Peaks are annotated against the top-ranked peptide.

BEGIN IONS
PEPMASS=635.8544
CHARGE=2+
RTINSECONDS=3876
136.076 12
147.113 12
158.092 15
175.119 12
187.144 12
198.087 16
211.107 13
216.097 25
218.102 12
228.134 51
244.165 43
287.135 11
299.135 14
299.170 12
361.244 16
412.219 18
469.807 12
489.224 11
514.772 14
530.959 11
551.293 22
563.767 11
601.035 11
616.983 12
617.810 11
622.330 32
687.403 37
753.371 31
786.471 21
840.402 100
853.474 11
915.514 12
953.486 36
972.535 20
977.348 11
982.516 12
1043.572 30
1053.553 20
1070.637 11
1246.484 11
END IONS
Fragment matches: {"147.11": "y1 +K", "244.17": "y2 +P", "687.40": "y7", "786.47": "y8 +V", "915.51": "y9 +E", "972.54": "y10 +G", "1043.57": "y11 +A", "228.13": "b2 +LN", "299.17": "b3 +A", "211.11": "b2-NH3"}
Assignment: LNAGEVSASVVPK [0.99]
Modifications: none | Formula: C55H95N15O19 | Calculated monoisotopic mass: 1269.6929 Da | Precursor error: +1.1 ppm | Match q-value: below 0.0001 | Protein match: Uncharacterized protein (CHLRE_12g522450v5, A8J5T5) | Protein positions: 1253-1265 | Organism: Chlamydomonas reinhardtii | Observed mass: 1269.694 Da | Order not shown by the fragments: L1-N2, S7-V11
Probable second peptide in the scan: GSATLSMAYAAAR, 2+, precursor 635.32. Ions: y1 175.12, b3 216.10, y5 551.29, y6 622.33, y7 753.37, y8 840.40, y9 953.49

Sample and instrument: The sample originates from Chlamydomonas reinhardtii. Sample conditions: material: soluble secretome of mating gametes; extract: SDS-PAGE gel slice, tryptic digest. Protease for the digest: trypsin. Instrument = Orbitrap Fusion.